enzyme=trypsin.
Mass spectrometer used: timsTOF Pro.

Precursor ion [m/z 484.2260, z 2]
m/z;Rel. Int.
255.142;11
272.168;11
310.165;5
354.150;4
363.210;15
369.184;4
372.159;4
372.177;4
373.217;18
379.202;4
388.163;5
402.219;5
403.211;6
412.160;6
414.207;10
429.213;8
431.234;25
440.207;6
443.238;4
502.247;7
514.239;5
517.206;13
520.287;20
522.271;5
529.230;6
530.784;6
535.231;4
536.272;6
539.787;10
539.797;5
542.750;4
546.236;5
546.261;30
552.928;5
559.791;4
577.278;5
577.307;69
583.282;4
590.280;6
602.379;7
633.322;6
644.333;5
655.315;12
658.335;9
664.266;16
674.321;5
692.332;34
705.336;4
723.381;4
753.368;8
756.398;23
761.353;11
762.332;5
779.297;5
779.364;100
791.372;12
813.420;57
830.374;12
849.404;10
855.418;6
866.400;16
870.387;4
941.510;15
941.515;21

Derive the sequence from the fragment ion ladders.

Precursor neutral mass is 966.437 Da (m/z 484.2260, charge state 2+).

Reading from the C-terminal end, the y series starts at water plus a proton (19.018):
y2 272.168: +253.150 = a gap consistent with P + R
y3 373.217: +101.049 = T
y4 520.287: +147.070 = F
y5 577.307: +57.020 = G
y6 692.332: +115.025 = D
y7 779.364: +87.032 = S
y8 866.400: +87.036 = S
Intact peptide (MH+) less the final y ion: 101.04 = T

So far the sequence reads TSSDGFT<253.150>, with masses in place of the unread parts.

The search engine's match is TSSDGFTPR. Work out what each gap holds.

Gap 253.150 -> PR (253.154)
The peptide's calculated mass is 966.441 Da.

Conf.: confident, 99%
Peak annotations: 255.142 is y2-NH3; 272.168 is y2; 373.217 is y3; 520.287 is y4; 577.307 is y5; 674.321 is y6-H2O; 692.332 is y6; 761.353 is y7-H2O; 762.332 is y7-NH3; 779.364 is y7; 866.400 is y8